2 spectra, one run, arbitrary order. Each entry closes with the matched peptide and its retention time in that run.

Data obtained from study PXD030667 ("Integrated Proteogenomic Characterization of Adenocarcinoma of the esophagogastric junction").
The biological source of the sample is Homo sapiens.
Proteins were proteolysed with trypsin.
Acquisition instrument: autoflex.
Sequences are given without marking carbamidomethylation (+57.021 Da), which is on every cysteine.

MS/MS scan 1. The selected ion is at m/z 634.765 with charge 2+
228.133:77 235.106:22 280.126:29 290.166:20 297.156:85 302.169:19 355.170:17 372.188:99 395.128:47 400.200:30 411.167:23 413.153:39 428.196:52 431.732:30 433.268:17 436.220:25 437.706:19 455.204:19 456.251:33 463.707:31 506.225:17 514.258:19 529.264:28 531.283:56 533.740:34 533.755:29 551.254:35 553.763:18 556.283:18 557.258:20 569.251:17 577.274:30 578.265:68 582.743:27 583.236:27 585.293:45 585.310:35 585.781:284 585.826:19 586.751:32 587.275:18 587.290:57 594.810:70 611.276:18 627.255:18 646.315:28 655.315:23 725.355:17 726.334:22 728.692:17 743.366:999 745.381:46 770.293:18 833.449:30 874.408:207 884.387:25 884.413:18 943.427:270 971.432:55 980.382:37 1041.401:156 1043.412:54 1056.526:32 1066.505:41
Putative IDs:
1. NLS[Phospho]MPDLENR, probability 99%
Fragment ions: [(531.283, "y4+"), (646.315, "y5+"), (743.366, "y6+"), (372.188, "y6++"), (874.408, "y7+"), (437.706, "y7++"), (1041.401, "y8+"), (228.133, "b2+"), (395.128, "b3+"), (980.382, "b8+"), (400.200, "y3-H2O+"), (514.258, "y4-NH3+"), (725.355, "y6-H2O+"), (726.334, "y6-NH3+"), (943.427, "y8-H3PO4+"), (1056.526, "y9-H3PO4+"), (297.156, "b3-H3PO4+"), (428.196, "b4-H3PO4+"), (585.781, "prec-H3PO4++"), (569.251, "internal PDLEN")]
RT: 44.3 min

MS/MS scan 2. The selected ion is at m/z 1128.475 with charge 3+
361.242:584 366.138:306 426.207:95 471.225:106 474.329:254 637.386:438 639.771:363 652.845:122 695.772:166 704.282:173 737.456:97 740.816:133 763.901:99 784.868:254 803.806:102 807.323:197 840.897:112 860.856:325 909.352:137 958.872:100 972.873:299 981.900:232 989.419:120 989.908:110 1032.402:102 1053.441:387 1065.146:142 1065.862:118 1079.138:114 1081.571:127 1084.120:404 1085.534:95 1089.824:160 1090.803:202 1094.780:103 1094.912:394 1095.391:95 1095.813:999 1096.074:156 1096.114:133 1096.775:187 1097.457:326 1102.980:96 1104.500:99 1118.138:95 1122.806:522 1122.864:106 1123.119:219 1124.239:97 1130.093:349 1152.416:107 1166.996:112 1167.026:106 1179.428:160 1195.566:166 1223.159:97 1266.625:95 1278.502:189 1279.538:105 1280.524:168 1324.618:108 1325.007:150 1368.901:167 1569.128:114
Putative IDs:
1. RQDEDYDEQVEES[Phospho]LQDEDDNDVYILTK, probability 99%
Fragment ions: [(361.242, "y3+"), (474.329, "y4+"), (637.386, "y5+"), (1195.566, "y10+"), (1324.618, "y11+"), (840.897, "y14++"), (1053.441, "y17++"), (1102.980, "y18++"), (1166.996, "y19++"), (807.323, "b6+"), (1179.428, "b9+"), (1278.502, "b10+"), (639.771, "b10++"), (704.282, "b11++"), (972.873, "b15++"), (1094.912, "b17++"), (1152.416, "b18++"), (1280.524, "y21-NH3++"), (695.772, "b11-NH3++"), (1325.007, "b22-H3PO4++"), (1095.813, "prec-H3PO4+++"), (1122.806, "prec-NH3+++")]
RT: 48.6 min